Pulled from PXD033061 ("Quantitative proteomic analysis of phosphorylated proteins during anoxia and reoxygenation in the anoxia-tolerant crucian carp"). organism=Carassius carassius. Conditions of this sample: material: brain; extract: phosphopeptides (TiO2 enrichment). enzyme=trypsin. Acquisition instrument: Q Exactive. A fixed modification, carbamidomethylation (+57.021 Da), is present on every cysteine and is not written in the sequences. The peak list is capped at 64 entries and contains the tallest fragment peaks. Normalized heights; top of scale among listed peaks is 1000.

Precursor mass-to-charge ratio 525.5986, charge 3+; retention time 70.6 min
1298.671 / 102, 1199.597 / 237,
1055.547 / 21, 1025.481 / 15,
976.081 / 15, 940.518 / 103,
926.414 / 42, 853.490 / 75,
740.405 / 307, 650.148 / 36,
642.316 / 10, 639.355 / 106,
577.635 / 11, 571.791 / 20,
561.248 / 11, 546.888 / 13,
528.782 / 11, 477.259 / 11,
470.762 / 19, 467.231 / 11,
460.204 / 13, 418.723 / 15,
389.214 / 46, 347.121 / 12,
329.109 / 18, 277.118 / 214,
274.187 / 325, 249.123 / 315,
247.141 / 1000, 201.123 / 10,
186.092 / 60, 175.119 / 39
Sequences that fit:
1. FEVGSDSLTIHDVR - 99%
Mods: none
Elemental formula: C68H107N19O24
Theoretical neutral mass: 1573.7736 Da
Share of listed intensity explained: 60%
Bonds covered: 11 of 13
Identified fragments:
* 175.119 = y1
* 201.123 = internal-SL
* 249.123 = a2
* 274.187 = y2
* 277.118 = b2
* 347.121 = internal-GSDS
* 389.214 = y3
* 470.762 = y8^2
* 571.791 = y10^2
* 639.355 = y5
* 740.405 = y6
* 853.490 = y7
* 940.518 = y8
* 1055.547 = y9
* 1199.597 = y11
* 1298.671 = y12